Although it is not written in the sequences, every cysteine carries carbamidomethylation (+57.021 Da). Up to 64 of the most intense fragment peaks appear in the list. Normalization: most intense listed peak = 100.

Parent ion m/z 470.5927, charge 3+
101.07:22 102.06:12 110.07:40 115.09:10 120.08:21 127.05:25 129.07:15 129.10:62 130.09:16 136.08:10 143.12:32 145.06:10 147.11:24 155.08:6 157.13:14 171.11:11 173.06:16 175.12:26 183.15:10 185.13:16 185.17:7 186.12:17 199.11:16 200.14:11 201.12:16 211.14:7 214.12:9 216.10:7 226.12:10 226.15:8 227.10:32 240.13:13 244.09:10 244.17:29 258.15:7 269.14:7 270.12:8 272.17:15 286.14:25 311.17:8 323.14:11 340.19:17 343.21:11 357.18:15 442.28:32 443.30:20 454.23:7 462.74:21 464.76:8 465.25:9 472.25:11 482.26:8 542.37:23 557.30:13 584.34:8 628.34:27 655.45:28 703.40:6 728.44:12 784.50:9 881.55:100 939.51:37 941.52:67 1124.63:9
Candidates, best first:
- GDLAGDPELVAKPK (confident, 99%)
Modifications: none | Calculated mass: 1408.7562 Da | Explained intensity: 38% | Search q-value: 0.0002 | Protein: Leucine--tRNA ligase (leuS, A0ABY3Z6D1) | Protein positions: 45-58 | Protein's organism: Streptomyces rimosus
Ion assignments:
102.06: imm. E
129.10: y1-H2O
130.09: y1-NH3
145.06: a2
147.11: y1
173.06: b2
226.15: y2-H2O
244.09: internal AGD
244.17: y2
258.15: a3
286.14: b3
340.19: internal PEL
357.18: b4
443.30: y4
542.37: y5
655.45: y6
784.50: y7
881.55: y8
1124.63: y11

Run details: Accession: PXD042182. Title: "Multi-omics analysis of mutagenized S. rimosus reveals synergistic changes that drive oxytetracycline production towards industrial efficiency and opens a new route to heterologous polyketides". The sample under study is from Streptomyces rimosus subsp. rimosus. Sample details: material: cells. Digestion protease: trypsin. MS used: Q Exactive HF. Fragment m/z values are singly charged equivalents where a charge could be assigned, and as recorded otherwise.